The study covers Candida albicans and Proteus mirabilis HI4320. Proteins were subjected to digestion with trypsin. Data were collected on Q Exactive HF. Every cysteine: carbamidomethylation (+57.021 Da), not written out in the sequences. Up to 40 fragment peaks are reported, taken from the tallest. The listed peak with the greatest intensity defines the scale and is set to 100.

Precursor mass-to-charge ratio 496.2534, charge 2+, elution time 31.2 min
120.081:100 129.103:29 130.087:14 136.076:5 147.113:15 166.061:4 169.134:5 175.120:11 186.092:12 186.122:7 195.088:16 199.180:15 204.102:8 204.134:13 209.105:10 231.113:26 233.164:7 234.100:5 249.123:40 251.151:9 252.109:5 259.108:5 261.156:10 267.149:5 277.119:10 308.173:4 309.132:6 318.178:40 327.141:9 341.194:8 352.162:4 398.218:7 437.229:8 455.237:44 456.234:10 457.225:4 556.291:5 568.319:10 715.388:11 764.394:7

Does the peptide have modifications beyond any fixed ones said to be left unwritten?
No, there is none to report.

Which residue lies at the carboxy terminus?
Lysine (K)

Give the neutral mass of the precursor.
990.492 Da = 2 × (m/z − 1.00728).

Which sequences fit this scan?
EFFIHGGGK (0.99)

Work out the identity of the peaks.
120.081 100 Imm-F
129.103 29 y1-H2O
130.087 14 y1-NH3
136.076 5 ?
147.113 15 y1
166.061 4 ?
169.134 5 ?
175.120 11 ?
186.092 12 ?
186.122 7 y2-H2O
195.088 16 internal HG
199.180 15 ?
204.102 8 ?
204.134 13 y2
209.105 10 ?
231.113 26 ?
233.164 7 ?
234.100 5 ?
249.123 40 a2
251.151 9 internal IH
252.109 5 internal HGG
259.108 5 b2-H2O
261.156 10 y3
267.149 5 ?
277.119 10 b2
308.173 4 internal IHG
309.132 6 internal HGGG
318.178 40 y4
327.141 9 ?
341.194 8 ?
352.162 4 ?
398.218 7 internal FIH
437.229 8 ?
455.237 44 y5
456.234 10 ?
457.225 4 ?
556.291 5 ?
568.319 10 y6
715.388 11 y7
764.394 7 ?